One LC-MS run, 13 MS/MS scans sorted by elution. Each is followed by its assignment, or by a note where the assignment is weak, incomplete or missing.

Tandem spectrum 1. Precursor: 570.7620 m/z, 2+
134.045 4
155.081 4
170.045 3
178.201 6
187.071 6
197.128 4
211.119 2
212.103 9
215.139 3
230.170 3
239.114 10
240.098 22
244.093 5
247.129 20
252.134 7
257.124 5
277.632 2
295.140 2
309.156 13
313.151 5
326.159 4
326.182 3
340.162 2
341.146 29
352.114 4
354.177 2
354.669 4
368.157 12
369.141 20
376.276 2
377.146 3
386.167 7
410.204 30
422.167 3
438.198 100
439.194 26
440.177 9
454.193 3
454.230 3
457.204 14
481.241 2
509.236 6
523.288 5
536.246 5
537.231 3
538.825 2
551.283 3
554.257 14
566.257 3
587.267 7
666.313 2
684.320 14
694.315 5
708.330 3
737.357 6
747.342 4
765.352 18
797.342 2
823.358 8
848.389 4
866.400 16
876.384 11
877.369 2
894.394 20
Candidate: QQEAPPGGEID
P(correct): 0.99
Modified residues: none; Calculated mass: 1139.5095 Da; Matched intensity: 78%; Neutral mass: 1139.509 Da
Annotated peaks: 134.045 (y(1)), 155.081 (int. PG), 187.071 (int. GE), 212.103 (int. PGG), 239.114 (b(2)-H2O), 240.098 (b(2)-NH3), 244.093 (int. GGE), 247.129 (y(2)), 252.134 (int. PPG), 257.124 (b(2)), 309.156 (int. PPGG), 341.146 (int. PGGE), 368.157 (b(3)-H2O), 369.141 (b(3)-NH3), 386.167 (b(3)), 438.198 (int. PPGGE), 439.194 (b(4)-H2O), 440.177 (b(4)-NH3), 454.230 (int. PGGEI), 457.204 (b(4)), 536.246 (b(5)-H2O), 537.231 (b(5)-NH3), 551.283 (int. PPGGEI), 554.257 (b(5)), 587.267 (y(6)), 666.313 (y(7)-H2O), 684.320 (y(7)), 708.330 (b(7)), 737.357 (a(8)), 747.342 (b(8)-H2O), 765.352 (b(8)), 866.400 (a(9)), 876.384 (b(9)-H2O), 877.369 (b(9)-NH3), 894.394 (b(9))

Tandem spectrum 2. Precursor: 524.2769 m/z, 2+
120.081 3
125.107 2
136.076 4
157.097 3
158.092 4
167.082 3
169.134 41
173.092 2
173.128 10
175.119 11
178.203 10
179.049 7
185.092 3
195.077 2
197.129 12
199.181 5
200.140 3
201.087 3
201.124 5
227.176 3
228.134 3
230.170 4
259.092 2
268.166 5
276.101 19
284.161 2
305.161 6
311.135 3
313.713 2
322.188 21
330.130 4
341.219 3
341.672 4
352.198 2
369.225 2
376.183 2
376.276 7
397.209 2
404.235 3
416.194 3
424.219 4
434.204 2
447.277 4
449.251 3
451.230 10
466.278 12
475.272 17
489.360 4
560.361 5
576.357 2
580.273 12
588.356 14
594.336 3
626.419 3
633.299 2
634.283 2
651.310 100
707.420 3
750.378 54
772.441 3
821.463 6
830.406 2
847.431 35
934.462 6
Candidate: [TMT6plex]-SSAIPSPC[Carbamidomethyl]
P(correct): 0.30
Also possible: none of these (prob. 0.70)
Neutral mass: 1046.539 Da
Annotated peaks: 179.049 (y(1)), 230.170 (tag ion), 276.101 (y(2)), 404.235 (b(2)), 447.277 (a(3)), 475.272 (b(3)), 560.361 (a(4)), 588.356 (b(4)), 772.441 (b(6))

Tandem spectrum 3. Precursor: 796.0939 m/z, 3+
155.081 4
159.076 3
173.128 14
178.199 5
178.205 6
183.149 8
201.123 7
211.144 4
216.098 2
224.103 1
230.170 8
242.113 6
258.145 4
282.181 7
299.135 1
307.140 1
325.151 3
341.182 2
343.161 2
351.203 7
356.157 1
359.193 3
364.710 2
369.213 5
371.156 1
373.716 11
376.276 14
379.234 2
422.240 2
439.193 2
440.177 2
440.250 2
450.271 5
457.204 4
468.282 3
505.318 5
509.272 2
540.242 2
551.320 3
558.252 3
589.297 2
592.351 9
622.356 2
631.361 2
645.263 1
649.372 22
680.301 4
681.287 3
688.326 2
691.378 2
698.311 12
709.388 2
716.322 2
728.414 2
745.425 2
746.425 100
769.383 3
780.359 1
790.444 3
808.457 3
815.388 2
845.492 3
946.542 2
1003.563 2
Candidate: TVGTPIASVPGSTNTGTVPGSEK[TMT6plex]
P(correct): 0.99
Modified residues: a TMT 6/10/11-plex tag on K23; Calculated mass: 2385.2590 Da; Matched intensity: 77%; Neutral mass: 2385.260 Da
Annotated peaks: 155.081 (int. PG), 159.076 (int. GT), 173.128 (a(2)), 183.149 (int. PI-CO), 201.123 (b(2)), 211.144 (int. PI), 216.098 (int. TN), 224.103 (int. PGS-H2O), 230.170 (tag ion), 242.113 (int. PGS), 258.145 (b(3)), 282.181 (int. PIA), 341.182 (b(4)-H2O), 343.161 (int. PGST), 359.193 (b(4)), 364.710 (y(5)-H2O++), 369.213 (int. GTPI), 371.156 (int. PGSE), 373.716 (y(5)++), 376.276 (y(1)), 457.204 (int. PGSTN), 468.282 (int. PIASV), 505.318 (y(2)), 551.320 (b(6)-H2O), 558.252 (int. PGSTNT), 592.351 (y(3)), 622.356 (b(7)-H2O), 631.361 (y(4)-H2O), 649.372 (y(4)), 709.388 (b(8)-H2O), 728.414 (y(5)-H2O), 746.425 (y(5)), 808.457 (b(9)-H2O), 845.492 (y(6)), 946.542 (y(7)), 1003.563 (y(8))

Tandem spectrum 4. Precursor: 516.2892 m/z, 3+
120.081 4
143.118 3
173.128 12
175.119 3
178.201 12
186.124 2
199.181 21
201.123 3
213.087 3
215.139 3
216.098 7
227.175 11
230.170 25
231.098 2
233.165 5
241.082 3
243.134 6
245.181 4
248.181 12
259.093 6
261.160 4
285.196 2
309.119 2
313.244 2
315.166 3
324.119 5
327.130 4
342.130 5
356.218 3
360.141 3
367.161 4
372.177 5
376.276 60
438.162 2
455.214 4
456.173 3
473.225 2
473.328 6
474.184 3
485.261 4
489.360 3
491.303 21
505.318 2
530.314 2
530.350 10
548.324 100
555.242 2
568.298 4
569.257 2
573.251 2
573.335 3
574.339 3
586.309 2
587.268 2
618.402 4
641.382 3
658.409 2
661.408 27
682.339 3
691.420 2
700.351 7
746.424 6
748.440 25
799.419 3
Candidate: ILEETNVSLGDK[TMT6plex]
P(correct): 0.99
Modified residues: a TMT 6/10/11-plex tag on K12; Calculated mass: 1545.8453 Da; Matched intensity: 75%; Neutral mass: 1545.846 Da
Annotated peaks: 173.128 (int. SL-CO), 199.181 (a(2)), 201.123 (int. SL), 213.087 (int. ET-H2O), 215.139 (int. LE-CO), 216.098 (int. TN), 227.175 (b(2)), 230.170 (tag ion), 231.098 (int. ET), 241.082 (int. EE-H2O), 243.134 (int. LE), 259.093 (int. EE), 315.166 (int. TNV), 342.130 (int. EET-H2O), 356.218 (b(3)), 360.141 (int. EET), 372.177 (int. LEE), 376.276 (y(1)), 473.225 (int. LEET), 474.184 (int. EETN), 485.261 (b(4)), 491.303 (y(2)), 530.314 (y(3)-H2O), 548.324 (y(3)), 568.298 (b(5)-H2O), 586.309 (b(5)), 661.408 (y(4)), 682.339 (b(6)-H2O), 700.351 (b(6)), 748.440 (y(5)), 799.419 (b(7))

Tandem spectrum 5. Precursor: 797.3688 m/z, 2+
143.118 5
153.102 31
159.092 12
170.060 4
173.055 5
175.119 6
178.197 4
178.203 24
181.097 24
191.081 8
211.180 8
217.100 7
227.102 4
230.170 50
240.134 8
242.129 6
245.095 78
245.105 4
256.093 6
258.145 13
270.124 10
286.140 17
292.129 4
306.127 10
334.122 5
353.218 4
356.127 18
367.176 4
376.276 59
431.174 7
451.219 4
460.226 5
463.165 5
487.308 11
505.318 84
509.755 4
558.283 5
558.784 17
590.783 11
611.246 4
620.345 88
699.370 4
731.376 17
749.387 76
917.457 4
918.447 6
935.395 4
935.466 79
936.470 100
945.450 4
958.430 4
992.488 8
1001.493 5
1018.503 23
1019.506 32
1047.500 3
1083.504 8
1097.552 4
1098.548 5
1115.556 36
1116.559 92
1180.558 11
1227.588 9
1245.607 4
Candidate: DGIEPM[Oxidation]WEDEK[TMT6plex]
P(correct): 0.95
Modified residues: oxidation on M6 and a TMT 6/10/11-plex tag on K11; Calculated mass: 1592.7231 Da; Matched intensity: 49%; Neutral mass: 1592.723 Da
Annotated peaks: 159.092 (immonium W), 173.055 (b(2)), 230.170 (tag ion), 258.145 (a(3)), 286.140 (b(3)), 376.276 (y(1)), 431.174 (int. PM[Oxidation]W), 463.165 (int. M[Oxidation]WE), 487.308 (y(2)-H2O), 505.318 (y(2)), 620.345 (y(3)), 731.376 (y(4)-H2O), 749.387 (y(4)), 917.457 (y(5)-H2O), 918.447 (y(5)-NH3), 935.466 (y(5)), 1018.503 (y(6)-CH4SO), 1115.556 (y(7)-CH4SO)

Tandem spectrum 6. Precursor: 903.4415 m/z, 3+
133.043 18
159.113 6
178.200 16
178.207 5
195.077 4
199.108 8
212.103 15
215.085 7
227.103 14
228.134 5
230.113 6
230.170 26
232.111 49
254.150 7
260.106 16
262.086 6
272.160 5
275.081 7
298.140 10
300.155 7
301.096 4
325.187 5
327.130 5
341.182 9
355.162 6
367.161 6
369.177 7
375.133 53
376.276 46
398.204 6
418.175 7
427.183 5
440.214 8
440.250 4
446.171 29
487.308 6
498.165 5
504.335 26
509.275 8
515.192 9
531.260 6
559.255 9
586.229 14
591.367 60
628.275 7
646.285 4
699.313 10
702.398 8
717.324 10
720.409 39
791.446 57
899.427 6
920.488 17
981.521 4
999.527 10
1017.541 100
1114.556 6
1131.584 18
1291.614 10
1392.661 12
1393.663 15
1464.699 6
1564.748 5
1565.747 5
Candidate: C[Carbamidomethyl]VDALSAISVQTATC[Carbamidomethyl]NPEAESQK[TMT6plex]
P(correct): 0.99
Modified residues: carbamidomethylation on C1, carbamidomethylation on C15 and a TMT 6/10/11-plex tag on K23; Calculated mass: 2707.2996 Da; Matched intensity: 85%; Neutral mass: 2707.303 Da
Annotated peaks: 133.043 (a(1)), 199.108 (int. PE-CO), 212.103 (int. NP), 227.103 (int. PE), 228.134 (int. VQ), 230.113 (int. QT), 230.170 (tag ion), 232.111 (a(2)), 254.150 (int. ALS-H2O), 260.106 (b(2)), 262.086 (int. TC[Carbamidomethyl]), 272.160 (int. ALS), 275.081 (int. C[Carbamidomethyl]N), 298.140 (int. PEA), 300.155 (int. DAL), 375.133 (b(3)), 376.276 (y(1)), 418.175 (a(4)), 427.183 (int. PEAE), 446.171 (b(4)), 487.308 (y(2)-NH3), 504.335 (y(2)), 509.275 (y(7)++), 531.260 (a(5)), 559.255 (b(5)), 591.367 (y(3)), 628.275 (b(6)-H2O), 646.285 (b(6)), 699.313 (b(7)-H2O), 702.398 (y(4)-H2O), 717.324 (b(7)), 720.409 (y(4)), 791.446 (y(5)), 899.427 (b(9)-H2O), 920.488 (y(6)), 999.527 (y(7)-H2O), 1017.541 (y(7)), 1114.556 (y(8)-NH3), 1131.584 (y(8)), 1291.614 (y(9)), 1392.661 (y(10)), 1393.663 (y(10) M+1), 1564.748 (y(12)), 1565.747 (y(12) M+1)

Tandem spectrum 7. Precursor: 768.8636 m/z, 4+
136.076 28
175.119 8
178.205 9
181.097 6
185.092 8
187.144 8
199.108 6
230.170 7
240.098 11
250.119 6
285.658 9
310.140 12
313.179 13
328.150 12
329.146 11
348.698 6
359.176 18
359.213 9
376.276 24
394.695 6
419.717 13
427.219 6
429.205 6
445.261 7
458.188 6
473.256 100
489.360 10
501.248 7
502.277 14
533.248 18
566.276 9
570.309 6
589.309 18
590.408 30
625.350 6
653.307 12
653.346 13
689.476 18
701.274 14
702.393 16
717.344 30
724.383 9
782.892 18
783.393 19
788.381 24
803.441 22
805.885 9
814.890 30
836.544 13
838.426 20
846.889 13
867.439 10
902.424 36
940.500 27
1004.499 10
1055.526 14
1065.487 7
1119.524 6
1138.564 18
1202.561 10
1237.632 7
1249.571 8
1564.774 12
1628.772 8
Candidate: [TMT6plex]-ENPM[Oxidation]ANYTTIPTEVM[Dioxidation]DHTISPFMR
P(correct): 0.20
Also possible: [TMT6plex]-ENPM[Oxidation]ANYTTIPTEVMDHTISPFM[Dioxidation]R (prob. 0.15); none of these (prob. 0.65)
The site of the modification is ambiguous.
Neutral mass: 3071.425 Da
Annotated peaks, taking the likeliest candidate: 136.076 (immonium Y), 175.119 (y(1)), 230.170 (tag ion), 310.140 (int. PTE-H2O), 328.150 (int. PTE), 359.213 (b(1)), 427.219 (int. PTEV), 445.261 (a(2)), 473.256 (b(2)), 570.309 (b(3)), 653.346 (b(4)-CH4SO), 717.344 (b(4)), 724.383 (b(5)-CH4SO), 788.381 (b(5)), 838.426 (b(6)-CH4SO), 846.889 (y(14)++), 902.424 (b(6)), 1065.487 (b(7)), 1249.571 (b(9)-H2O)

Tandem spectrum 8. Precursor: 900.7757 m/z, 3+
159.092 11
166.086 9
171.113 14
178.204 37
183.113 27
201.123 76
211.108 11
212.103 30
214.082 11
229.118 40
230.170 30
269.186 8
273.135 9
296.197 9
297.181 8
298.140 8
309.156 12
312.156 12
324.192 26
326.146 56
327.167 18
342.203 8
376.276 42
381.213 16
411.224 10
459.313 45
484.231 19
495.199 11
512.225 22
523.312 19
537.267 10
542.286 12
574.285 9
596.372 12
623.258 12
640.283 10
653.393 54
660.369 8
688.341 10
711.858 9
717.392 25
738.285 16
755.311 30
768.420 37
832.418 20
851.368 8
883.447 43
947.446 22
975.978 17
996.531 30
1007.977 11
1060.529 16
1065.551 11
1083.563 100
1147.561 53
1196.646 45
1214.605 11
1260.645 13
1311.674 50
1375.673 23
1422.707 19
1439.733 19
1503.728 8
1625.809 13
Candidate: EVLGSSLPNNWQDISLDDGHM[Oxidation]K[TMT6plex]
P(correct): 0.99
Modified residues: oxidation on M21 and a TMT 6/10/11-plex tag on K22; Calculated mass: 2699.3064 Da; Matched intensity: 76%; Neutral mass: 2699.305 Da
Annotated peaks: 159.092 (immonium W), 201.123 (a(2)), 211.108 (b(2)-H2O), 229.118 (b(2)), 230.170 (tag ion), 324.192 (b(3)-H2O), 326.146 (int. PNN), 342.203 (b(3)), 376.276 (y(1)), 381.213 (b(4)-H2O), 459.313 (y(2)-CH4SO), 512.225 (int. PNNW), 523.312 (y(2)), 542.286 (y(8)-CH4SO++), 574.285 (y(8)++), 596.372 (y(3)-CH4SO), 640.283 (int. PNNWQ), 653.393 (y(4)-CH4SO), 660.369 (y(3)), 688.341 (y(10)++), 717.392 (y(4)), 755.311 (int. PNNWQD), 768.420 (y(5)-CH4SO), 832.418 (y(5)), 883.447 (y(6)-CH4SO), 947.446 (y(6)), 975.978 (y(15)-CH4SO++), 996.531 (y(7)-CH4SO), 1007.977 (y(15)++), 1060.529 (y(7)), 1083.563 (y(8)-CH4SO), 1147.561 (y(8)), 1196.646 (y(9)-CH4SO), 1260.645 (y(9)), 1311.674 (y(10)-CH4SO), 1375.673 (y(10)), 1439.733 (y(11)-CH4SO), 1503.728 (y(11)), 1625.809 (y(12)-CH4SO)

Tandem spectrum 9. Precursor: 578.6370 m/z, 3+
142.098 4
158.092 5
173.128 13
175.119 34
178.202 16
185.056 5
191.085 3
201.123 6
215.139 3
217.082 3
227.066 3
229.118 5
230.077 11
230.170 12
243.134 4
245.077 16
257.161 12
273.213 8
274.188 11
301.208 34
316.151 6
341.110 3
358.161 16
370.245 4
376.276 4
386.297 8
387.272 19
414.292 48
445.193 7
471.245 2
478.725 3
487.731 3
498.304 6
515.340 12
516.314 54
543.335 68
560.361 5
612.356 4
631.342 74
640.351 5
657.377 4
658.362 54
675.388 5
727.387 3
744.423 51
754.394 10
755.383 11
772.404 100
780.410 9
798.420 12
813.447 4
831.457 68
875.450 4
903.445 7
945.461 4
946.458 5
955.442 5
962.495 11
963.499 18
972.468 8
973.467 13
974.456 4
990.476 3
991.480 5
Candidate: [TMT6plex]-ALEN[Deamidated]NMSLDEIVR
P(correct): 0.80
Also possible: [TMT6plex]-ALENN[Deamidated]MSLDEIVR (prob. 0.20)
The site of the modification is ambiguous.
Neutral mass: 1732.889 Da
Annotated peaks, taking the likeliest candidate: 158.092 (y(1)-NH3), 173.128 (int. SL-CO), 175.119 (y(1)), 201.123 (int. SL), 215.139 (int. LE-CO), 217.082 (int. EN[Deamidated]-CO), 227.066 (int. EN[Deamidated]-H2O), 229.118 (int. LD), 230.077 (int. N[Deamidated]N), 230.170 (tag ion), 243.134 (int. LE), 245.077 (int. EN[Deamidated]), 257.161 (y(2)-NH3), 273.213 (a(1)), 274.188 (y(2)), 301.208 (b(1)), 316.151 (int. SLD), 358.161 (int. LEN[Deamidated]), 370.245 (y(3)-NH3), 386.297 (a(2)), 387.272 (y(3)), 414.292 (b(2)), 445.193 (int. SLDE), 471.245 (int. LDEI), 498.304 (y(4)-H2O), 515.340 (a(3)), 516.314 (y(4)), 543.335 (b(3)), 631.342 (y(5)), 640.351 (b(4)-H2O), 658.362 (b(4)), 744.423 (y(6)), 754.394 (b(5)-H2O), 755.383 (b(5)-NH3), 772.404 (b(5)), 813.447 (y(7)-H2O), 831.457 (y(7)), 875.450 (a(6)), 903.445 (b(6)), 962.495 (y(8)), 972.468 (b(7)-H2O), 990.476 (b(7))

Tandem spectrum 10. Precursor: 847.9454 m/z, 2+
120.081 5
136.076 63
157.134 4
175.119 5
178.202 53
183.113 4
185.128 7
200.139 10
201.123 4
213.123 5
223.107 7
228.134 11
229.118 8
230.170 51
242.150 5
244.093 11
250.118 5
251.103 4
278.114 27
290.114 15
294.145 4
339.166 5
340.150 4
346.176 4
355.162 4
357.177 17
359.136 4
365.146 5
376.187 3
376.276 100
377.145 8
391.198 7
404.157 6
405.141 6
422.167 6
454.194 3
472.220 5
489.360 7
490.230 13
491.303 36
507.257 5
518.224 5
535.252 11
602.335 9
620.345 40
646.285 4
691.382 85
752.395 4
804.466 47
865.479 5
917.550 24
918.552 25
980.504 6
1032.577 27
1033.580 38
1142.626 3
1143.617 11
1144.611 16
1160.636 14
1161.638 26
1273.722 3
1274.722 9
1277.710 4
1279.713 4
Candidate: GSYNLQDLLAEDK[TMT6plex]
P(correct): 0.99
Modified residues: a TMT 6/10/11-plex tag on K13; Calculated mass: 1693.8726 Da; Matched intensity: 76%; Neutral mass: 1693.876 Da
Annotated peaks: 136.076 (immonium Y), 157.134 (int. LA-CO), 185.128 (int. LA), 200.139 (int. NL-CO), 201.123 (int. DL-CO), 223.107 (int. SY-CO), 228.134 (int. NL), 229.118 (int. DL), 230.170 (tag ion), 242.150 (int. LQ), 244.093 (int. QD), 250.118 (int. YN-CO), 251.103 (int. SY), 278.114 (int. YN), 290.114 (b(3)-H2O), 357.177 (int. LQD), 365.146 (int. SYN), 376.276 (y(1)), 391.198 (int. YNL), 404.157 (b(4)-H2O), 405.141 (b(4)-NH3), 422.167 (b(4)), 491.303 (y(2)), 507.257 (a(5)), 518.224 (b(5)-NH3), 535.252 (b(5)), 602.335 (y(3)-H2O), 620.345 (y(3)), 646.285 (b(6)-NH3), 691.382 (y(4)), 804.466 (y(5)), 917.550 (y(6)), 918.552 (y(6) M+1), 1032.577 (y(7)), 1142.626 (y(8)-H2O), 1143.617 (y(8)-NH3), 1144.611 (y(8)-NH3 M+1), 1160.636 (y(8)), 1273.722 (y(9))

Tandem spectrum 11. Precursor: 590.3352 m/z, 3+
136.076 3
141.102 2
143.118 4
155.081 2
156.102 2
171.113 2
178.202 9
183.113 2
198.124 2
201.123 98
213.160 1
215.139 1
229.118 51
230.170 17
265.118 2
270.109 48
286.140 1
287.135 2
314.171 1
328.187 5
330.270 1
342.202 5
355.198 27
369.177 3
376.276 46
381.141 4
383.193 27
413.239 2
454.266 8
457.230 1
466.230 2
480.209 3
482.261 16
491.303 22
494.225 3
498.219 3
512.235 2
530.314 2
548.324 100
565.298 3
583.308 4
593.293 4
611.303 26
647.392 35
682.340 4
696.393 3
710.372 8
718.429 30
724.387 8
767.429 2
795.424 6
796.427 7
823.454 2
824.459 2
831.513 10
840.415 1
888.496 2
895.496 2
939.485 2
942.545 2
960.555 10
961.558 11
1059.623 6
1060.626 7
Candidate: DIVPGDIVEIAVGDK[TMT6plex]
P(correct): 0.99
Modified residues: a TMT 6/10/11-plex tag on K15; Calculated mass: 1767.9821 Da; Matched intensity: 83%; Neutral mass: 1767.984 Da
Annotated peaks: 143.118 (int. AV-CO), 155.081 (int. PG), 171.113 (int. AV), 201.123 (a(2)), 213.160 (int. IV), 229.118 (b(2)), 230.170 (tag ion), 270.109 (int. PGD), 286.140 (int. GDI), 314.171 (int. EIA), 328.187 (b(3)), 342.202 (int. IVE), 369.177 (int. VPGD), 376.276 (y(1)), 383.193 (int. PGDI), 413.239 (int. VEIA), 454.266 (a(5)), 457.230 (int. DIVE), 482.261 (b(5)), 491.303 (y(2)), 530.314 (y(8)++), 548.324 (y(3)), 611.303 (int. PGDIVE), 647.392 (y(4)), 710.372 (b(7)), 718.429 (y(5)), 831.513 (y(6)), 942.545 (y(7)-H2O), 960.555 (y(7)), 961.558 (y(7) M+1), 1059.623 (y(8)), 1060.626 (y(8) M+1)

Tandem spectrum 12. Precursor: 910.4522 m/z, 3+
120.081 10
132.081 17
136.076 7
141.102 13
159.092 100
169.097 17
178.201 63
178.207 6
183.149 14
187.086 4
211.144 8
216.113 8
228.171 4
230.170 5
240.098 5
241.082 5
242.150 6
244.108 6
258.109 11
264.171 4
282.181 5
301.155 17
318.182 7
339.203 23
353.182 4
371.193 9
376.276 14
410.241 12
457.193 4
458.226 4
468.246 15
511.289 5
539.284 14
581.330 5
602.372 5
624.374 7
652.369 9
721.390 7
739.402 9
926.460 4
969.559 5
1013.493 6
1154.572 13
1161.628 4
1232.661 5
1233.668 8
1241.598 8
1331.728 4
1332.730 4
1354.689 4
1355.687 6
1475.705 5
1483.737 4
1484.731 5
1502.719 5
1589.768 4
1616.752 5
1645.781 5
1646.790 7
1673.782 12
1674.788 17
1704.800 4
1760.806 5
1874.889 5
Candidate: APLQELSPTEEEALRLDFSNNGWL
P(correct): 0.90
Modified residues: none; Calculated mass: 2728.3344 Da; Matched intensity: 45%; Neutral mass: 2728.335 Da
Annotated peaks: 120.081 (immonium F), 141.102 (a(2)), 159.092 (immonium W), 169.097 (b(2)), 264.171 (b(3)-H2O), 282.181 (b(3)), 318.182 (y(2)), 339.203 (int. PLQ), 353.182 (int. LQE-H2O), 371.193 (int. LQE), 410.241 (b(4)), 457.193 (int. PTEE), 458.226 (int. QELS), 468.246 (int. PLQE), 511.289 (a(5)), 539.284 (b(5)), 581.330 (int. PLQEL), 624.374 (a(6)), 652.369 (b(6)), 721.390 (b(7)-H2O), 739.402 (b(7)), 1646.790 (y(14)-NH3)

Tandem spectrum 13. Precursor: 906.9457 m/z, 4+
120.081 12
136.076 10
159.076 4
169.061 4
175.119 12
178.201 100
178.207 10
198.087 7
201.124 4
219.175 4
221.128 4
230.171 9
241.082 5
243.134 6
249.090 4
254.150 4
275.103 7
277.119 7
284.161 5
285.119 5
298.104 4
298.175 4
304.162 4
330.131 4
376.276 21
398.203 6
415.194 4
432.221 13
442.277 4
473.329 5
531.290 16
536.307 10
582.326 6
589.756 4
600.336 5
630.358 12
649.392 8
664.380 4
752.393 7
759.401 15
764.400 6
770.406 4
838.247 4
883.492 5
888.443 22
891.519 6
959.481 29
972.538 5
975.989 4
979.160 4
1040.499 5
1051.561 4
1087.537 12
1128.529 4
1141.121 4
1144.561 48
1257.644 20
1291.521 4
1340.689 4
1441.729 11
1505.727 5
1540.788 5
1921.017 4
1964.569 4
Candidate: ASGASILSTLANLEGEETFEVTM[Oxidation]LGQAEEVVQER
P(correct): 0.90
Modified residues: oxidation on M23; Calculated mass: 3623.7513 Da; Matched intensity: 50%; Neutral mass: 3623.754 Da
Annotated peaks: 120.081 (immonium F), 159.076 (b(2)), 175.119 (y(1)), 198.087 (b(3)-H2O), 201.124 (int. SI), 243.134 (int. LE), 249.090 (int. TM[Oxidation]), 277.119 (int. FE), 304.162 (y(2)), 330.131 (int. AEE), 415.194 (y(3)-NH3), 432.221 (y(3)), 531.290 (y(4)), 582.326 (b(7)-H2O), 600.336 (b(7)), 630.358 (y(5)), 759.401 (y(6)), 770.406 (b(9)-H2O), 883.492 (b(10)-H2O), 888.443 (y(7)), 959.481 (y(8)), 972.538 (b(11)), 1087.537 (y(9)), 1144.561 (y(10)), 1257.644 (y(11)), 1340.689 (y(12)-CH4SO), 1441.729 (y(13)-CH4SO), 1505.727 (y(13))

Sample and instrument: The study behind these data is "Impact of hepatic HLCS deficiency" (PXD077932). Species sampled: Mus musculus. Conditions of this sample: run type: fraction series; material: liver; genotype: Hlcs floxed; time: 24 h fasted; tmt mix: eGFP-injected control and iCre-injected Hlcs liver knockout; fraction: 18. The proteins underwent trypsin digestion. Spectra were acquired by HCD fragmentation; the instrument was Orbitrap Fusion Lumos.